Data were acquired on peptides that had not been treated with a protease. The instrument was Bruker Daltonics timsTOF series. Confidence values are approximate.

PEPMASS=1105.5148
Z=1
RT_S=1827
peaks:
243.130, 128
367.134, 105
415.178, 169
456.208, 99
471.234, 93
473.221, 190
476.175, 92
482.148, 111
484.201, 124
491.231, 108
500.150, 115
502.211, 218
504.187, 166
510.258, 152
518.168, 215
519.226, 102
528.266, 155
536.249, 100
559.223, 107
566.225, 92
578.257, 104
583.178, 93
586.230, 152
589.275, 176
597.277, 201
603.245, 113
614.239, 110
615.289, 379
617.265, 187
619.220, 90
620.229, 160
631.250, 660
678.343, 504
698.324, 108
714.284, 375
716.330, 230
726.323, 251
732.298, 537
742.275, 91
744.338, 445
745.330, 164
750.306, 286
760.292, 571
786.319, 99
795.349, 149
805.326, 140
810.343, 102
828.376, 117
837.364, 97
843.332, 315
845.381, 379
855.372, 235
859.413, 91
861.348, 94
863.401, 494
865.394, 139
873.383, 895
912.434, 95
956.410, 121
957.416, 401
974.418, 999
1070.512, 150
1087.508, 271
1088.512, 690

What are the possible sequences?
LEIDGSEETL - 99%

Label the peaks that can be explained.
y4 = 491.23, y5 = 578.26, y7 = 750.31, y8 = 863.40, b2 = 243.13, b4 = 471.23, b5 = 528.27, b6 = 615.29, b7 = 744.34, b8 = 873.38, b9 = 974.42, y4-H2O = 473.22, y6-H2O = 617.27, y7-H2O = 732.30, y8-H2O = 845.38, b5-H2O = 510.26, b6-H2O = 597.28, b7-H2O = 726.32, b8-H2O = 855.37, b9-H2O = 956.41, a7 = 716.33, precursor-H2O = 1087.51, precursor-NH3 = 1088.51, internal EIDG = 415.18, b7 isotope = 745.33

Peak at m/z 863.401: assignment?
m/z 863.401: y8, the last 8 residues (IDGSEETL), charge 1+.

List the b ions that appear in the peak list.
b2, b4, b5, b6, b7, b8 and b9.